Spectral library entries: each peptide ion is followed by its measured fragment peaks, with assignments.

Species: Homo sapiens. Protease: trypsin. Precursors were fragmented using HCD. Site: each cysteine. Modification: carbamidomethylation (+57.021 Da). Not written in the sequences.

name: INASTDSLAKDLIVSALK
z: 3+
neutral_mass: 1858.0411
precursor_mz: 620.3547
ms2:
  101.071: 6
  102.055: 12
  104.053: 6
  110.071: 19
  120.081: 55
  129.102: 97  # y1-18
  130.065: 11
  130.086: 26  # y1-17
  131.117: 7
  132.080: 6
  132.101: 8
  136.075: 29
  141.102: 15
  143.117: 10
  147.112: 51  # y1
  155.117: 7
  158.092: 21  # int(NA-28)
  159.076: 10  # int(AS)
  159.091: 37
  166.086: 13
  169.096: 9  # int(VS-18)
  169.133: 6
  170.059: 32
  173.128: 6
  175.118: 6
  183.112: 47
  185.164: 6
  186.087: 28  # int(NA)
  187.107: 6  # int(VS)
  199.180: 7
  200.139: 33  # a2
  201.123: 11  # y4-17^2+
  211.107: 31  # b2-17
  217.081: 7  # int(TD)
  227.102: 7
  228.134: 100  # b2
  229.116: 8  # int(DL)
  239.116: 7
  240.132: 5
  254.149: 10
  260.196: 35  # y2
  272.172: 14
  286.102: 5  # int(STD-18)
  299.171: 17  # b3
  304.112: 8  # int(STD)
  308.138: 6
  324.154: 6
  331.233: 16  # y3
  336.132: 7
  341.180: 15
  369.176: 8  # b4-17
  391.152: 6
  418.265: 43  # y4
  419.230: 13
  490.277: 28
  517.334: 31  # y5
  522.234: 5
  527.257: 16
  529.330: 5  # y10^2+
  539.250: 6
  553.297: 5
  571.306: 7
  575.267: 6
  603.361: 23
  629.392: 27  # y12^2+
  630.411: 19  # y6
  686.904: 18  # y13^2+
  687.394: 8
  702.422: 7
  727.428: 7
  728.420: 6  # y14-18^2+
  737.429: 41  # y14^2+
  743.502: 11  # y7
  771.449: 13
  771.936: 6  # y15-18^2+
  780.942: 59  # y15^2+
  807.458: 10  # y16-18^2+
  807.946: 5  # y16-17^2+
  816.462: 98  # y16^2+
  821.446: 5
  840.495: 7
  855.960: 8
  856.441: 7
  858.520: 39  # y8
  863.416: 5
  864.480: 10  # y17-18^2+
  864.973: 34  # y17-17^2+
  873.483: 68  # y17^2+
  955.534: 21
  956.553: 9
  986.622: 31  # y9
  1002.498: 6
  1053.500: 6
  1057.658: 41  # y10
  1116.563: 8
  1170.728: 8
  1257.790: 11
  1258.771: 6
  1372.794: 9  # y13
  1373.771: 6
Conf.: firm

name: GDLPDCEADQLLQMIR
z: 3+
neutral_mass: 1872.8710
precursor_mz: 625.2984
ms2:
  129.066: 3
  129.102: 24
  130.086: 8
  133.043: 14  # immonium C(cam)
  133.061: 7
  136.076: 13
  141.102: 6
  145.061: 3  # a2
  147.113: 11
  157.097: 7
  157.134: 27
  158.093: 7  # y1-17
  159.092: 9
  163.111: 3
  169.098: 11
  173.056: 7  # b2
  175.119: 46  # y1
  183.149: 3
  185.092: 9  # int(PD-28)
  185.128: 18
  187.144: 5
  197.128: 8
  199.071: 3
  199.180: 8
  201.123: 8
  213.087: 17  # int(PD)
  215.138: 3
  217.134: 30
  228.134: 9
  232.111: 6
  233.165: 3
  242.150: 14  # int(QL)
  244.094: 11  # int(DQ)
  245.128: 23
  253.092: 6
  258.144: 7  # a3
  270.108: 3
  271.176: 6  # y2-17
  274.187: 8
  276.063: 5  # int(DC)
  286.140: 9  # b3
  286.174: 4
  288.203: 16  # y2
  290.080: 8  # int(CE)
  303.005: 5
  307.143: 9
  315.131: 5  # int(ADQ)
  316.165: 7
  326.173: 3  # int(DLP)
  361.116: 7  # int(CEA)
  373.116: 15  # int(PDC)
  373.194: 3  # int(LQM)
  393.134: 3
  402.216: 7  # y3-17
  411.150: 3
  419.244: 34  # y3
  429.250: 3
  474.268: 3
  476.144: 5  # int(DCEA)
  502.161: 20  # int(PDCE)
  529.296: 10  # y4-18
  530.278: 18  # y4-17
  547.303: 97  # y4
  551.264: 10
  557.378: 3
  573.198: 14  # int(PDCEA)
  643.353: 3  # y5-17
  660.387: 100  # y5
  662.385: 3
  670.213: 6
  674.386: 11
  686.423: 3
  687.367: 9
  688.227: 23  # int(PDCEAD)
  705.249: 8
  773.474: 33  # y6
  782.350: 12
  812.369: 3
  816.282: 15
  821.449: 29
  822.464: 11
  848.480: 5
  881.410: 6
  884.507: 10  # y7-17
  901.529: 13  # y7
  914.499: 6
  929.362: 9
  968.522: 9
  1016.562: 14  # y8
  1017.552: 3
  1042.448: 6
  1065.576: 11
  1083.399: 5  # b10-18
  1087.595: 12  # y9
  1101.422: 9  # b10
  1102.412: 6
  1214.494: 3  # b11
  1216.628: 3  # y10
  1376.645: 3
  1491.667: 3
Conf.: firm

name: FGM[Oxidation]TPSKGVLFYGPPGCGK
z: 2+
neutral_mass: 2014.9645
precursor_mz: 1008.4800
ms2:
  101.071: 22
  109.142: 5
  110.072: 27
  120.081: 45  # immonium F
  126.055: 9
  127.087: 23
  129.102: 100  # y1-18
  130.086: 10  # y1-17
  136.075: 75  # immonium Y
  138.055: 20
  141.102: 9
  147.112: 9  # y1
  155.081: 13
  169.097: 7
  173.128: 13
  175.119: 25
  185.091: 22
  185.164: 31
  187.108: 12  # y2-17
  195.077: 7
  195.112: 8
  197.128: 8
  199.107: 10
  199.144: 10
  201.123: 22
  204.134: 8  # y2
  205.097: 10  # b2
  212.103: 27
  213.160: 41
  226.119: 6
  227.102: 10
  230.112: 23
  240.098: 9
  240.135: 9
  281.124: 6
  288.102: 6
  288.134: 10  # b3-64
  296.020: 6
  299.137: 11
  312.227: 9
  313.185: 21  # int(PSK)
  327.133: 7
  332.251: 6
  356.158: 6
  364.180: 6
  378.176: 6
  406.205: 6
  421.190: 7  # y4
  453.185: 9  # b4
  457.171: 7
  467.207: 7
  470.208: 7
  487.196: 9
  497.261: 7
  518.235: 37  # y5
  597.276: 10
  615.292: 89  # y6
  616.286: 9
  646.405: 8
  672.309: 54  # y7
  673.321: 6
  835.366: 13  # y8
  883.863: 6
  892.487: 9
  898.455: 8
  943.529: 43
  948.500: 8
  949.496: 9
  1095.495: 10
  1563.783: 8  # y15
Conf.: good